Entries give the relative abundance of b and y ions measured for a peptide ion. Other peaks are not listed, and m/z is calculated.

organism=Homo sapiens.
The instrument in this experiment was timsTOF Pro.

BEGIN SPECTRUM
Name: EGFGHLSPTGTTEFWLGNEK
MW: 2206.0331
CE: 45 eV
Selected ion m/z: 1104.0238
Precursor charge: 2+
447.2198  100 y(4)
528.2202  86 b(5)
560.3038  55 y(5)
641.3042  28 b(6)
728.3362  29 b(7)
893.4516  27 y(7)
983.4581  45 b(10)
1022.4942  52 y(8)
1123.5419  31 y(9)
1281.6110  40 y(11)
1566.7434  38 y(14)
END SPECTRUM

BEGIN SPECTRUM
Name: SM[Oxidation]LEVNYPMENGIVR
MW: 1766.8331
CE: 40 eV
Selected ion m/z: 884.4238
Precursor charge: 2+
235.0747  72 b(2)
477.2014  88 b(4)
558.3358  50 y(5)
576.2698  65 b(5)
690.3127  60 b(6)
853.3760  60 b(7)
915.4717  100 y(8)
1078.5350  23 y(9)
1192.5779  39 y(10)
1291.6464  35 y(11)
END SPECTRUM

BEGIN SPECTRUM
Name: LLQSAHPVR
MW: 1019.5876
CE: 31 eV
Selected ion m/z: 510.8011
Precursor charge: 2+
371.2401  47 y(3)
508.2990  30 y(4)
513.3031  42 b(5)
579.3362  46 y(5)
650.3621  23 b(6)
666.3682  74 y(6)
747.4148  34 b(7)
794.4268  100 y(7)
846.4832  60 b(8)
907.5108  36 y(8)
END SPECTRUM

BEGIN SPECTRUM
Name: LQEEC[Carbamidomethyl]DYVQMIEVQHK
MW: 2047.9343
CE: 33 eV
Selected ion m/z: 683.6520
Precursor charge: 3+
284.1717  87 y(2)
377.2163  86 y(6)++
412.2303  67 y(3)
511.2987  70 y(4)
640.3413  92 y(5)
753.4254  100 y(6)
775.2927  69 b(6)
775.3605  63 y(12)++
839.8818  87 y(13)++
884.4658  54 y(7)
904.4031  79 y(14)++
1012.5244  32 y(8)
1037.4244  26 b(8)
1274.6561  41 y(10)
END SPECTRUM

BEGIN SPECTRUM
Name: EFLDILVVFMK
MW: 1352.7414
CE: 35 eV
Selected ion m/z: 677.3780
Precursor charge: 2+
425.2217  44 y(3)
505.2293  100 b(4)
623.3585  62 y(5)
731.3974  77 b(6)
736.4426  57 y(6)
849.5267  60 y(7)
1077.6377  36 y(9)
END SPECTRUM

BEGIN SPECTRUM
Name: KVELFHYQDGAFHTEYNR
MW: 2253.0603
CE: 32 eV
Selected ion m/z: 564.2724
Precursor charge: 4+
289.1619  44 y(2)
357.2133  56 b(3)
410.1908  44 y(6)++
452.2252  72 y(3)
470.2973  4 b(4)
483.7250  43 y(7)++
523.2769  50 b(8)++
547.7543  19 y(9)++
580.7904  39 b(9)++
581.2678  57 y(4)
605.2678  60 y(10)++
609.3011  44 b(10)++
617.3657  63 b(5)
669.2971  46 y(11)++
682.3155  94 y(5)
750.8287  33 y(12)++
754.4246  19 b(6)
819.3582  100 y(13)++
819.3744  67 y(6)
892.8924  67 y(14)++
949.4344  29 y(15)++
966.4428  60 y(7)
1013.9557  37 y(16)++
1037.4800  12 y(8)
1094.5013  24 y(9)
1160.5735  3 b(9)
1209.5283  24 y(10)
1288.6321  9 b(11)
1500.6503  19 y(12)
END SPECTRUM

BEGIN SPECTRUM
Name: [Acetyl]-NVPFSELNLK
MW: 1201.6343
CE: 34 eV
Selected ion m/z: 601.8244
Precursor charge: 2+
260.1969  35 y(2)
374.2398  70 y(3)
487.3239  25 y(4)
716.3250  100 b(6)
829.4091  45 b(7)
943.4520  39 b(8)
1056.5360  45 b(9)
END SPECTRUM

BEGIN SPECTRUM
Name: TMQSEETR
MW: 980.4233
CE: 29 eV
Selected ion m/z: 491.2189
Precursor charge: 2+
276.1666  90 y(2)
405.2092  64 y(3)
534.2518  43 y(4)
621.2839  29 y(5)
749.3424  100 y(6)
880.3829  38 y(7)
END SPECTRUM

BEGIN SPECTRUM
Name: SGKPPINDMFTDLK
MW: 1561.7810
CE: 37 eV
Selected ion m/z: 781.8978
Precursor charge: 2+
273.1557  100 b(3)
623.3399  64 y(5)
754.3804  59 y(6)
809.4152  31 b(8)
983.4503  32 y(8)
1087.5240  80 b(10)
1193.5870  64 y(10)
1290.6399  36 y(11)
END SPECTRUM

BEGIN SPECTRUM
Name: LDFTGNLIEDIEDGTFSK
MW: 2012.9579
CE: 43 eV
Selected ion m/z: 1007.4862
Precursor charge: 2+
234.1448  31 y(2)
376.1867  34 b(3)
381.2133  25 y(3)
477.2344  41 b(4)
482.2609  39 y(4)
534.2559  45 b(5)
539.2824  24 y(5)
648.2988  58 b(6)
654.3093  36 y(6)
761.3828  40 b(7)
783.3519  100 y(7)
874.4669  20 b(8)
896.4360  9 y(8)
1003.5095  20 b(9)
1011.4630  54 y(9)
1140.5055  38 y(10)
1253.5896  36 y(11)
1360.6631  17 b(12)
1366.6737  15 y(12)
1537.7380  14 y(14)
END SPECTRUM

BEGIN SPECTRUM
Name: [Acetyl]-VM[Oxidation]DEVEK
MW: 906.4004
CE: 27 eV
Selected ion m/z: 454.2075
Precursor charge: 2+
276.1554  21 y(2)
375.2238  45 y(3)
504.2664  16 y(4)
619.2933  100 y(5)
632.2596  27 b(5)
END SPECTRUM

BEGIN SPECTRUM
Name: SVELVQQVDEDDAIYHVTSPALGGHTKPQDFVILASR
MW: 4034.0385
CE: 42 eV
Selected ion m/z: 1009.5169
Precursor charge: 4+
429.2344  99 b(4)
528.3028  70 b(5)
784.4199  42 b(7)
954.0285  54 y(18)++
1127.5579  100 b(10)
1145.6313  46 y(10)
END SPECTRUM

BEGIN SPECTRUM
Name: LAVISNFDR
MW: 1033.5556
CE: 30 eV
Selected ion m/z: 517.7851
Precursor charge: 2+
284.1969  20 b(3)
437.2143  21 y(3)
551.2573  75 y(4)
638.2892  24 y(5)
751.3734  96 y(6)
850.4418  100 y(7)
921.4789  71 y(8)
END SPECTRUM

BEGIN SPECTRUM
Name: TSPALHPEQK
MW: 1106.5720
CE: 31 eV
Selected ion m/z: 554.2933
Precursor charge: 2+
357.1768  96 b(4)
404.2140  85 y(3)
501.2668  100 y(4)
607.3198  59 b(6)
638.3256  59 y(5)
751.4097  47 y(6)
919.4996  55 y(8)
1006.5316  93 y(9)
END SPECTRUM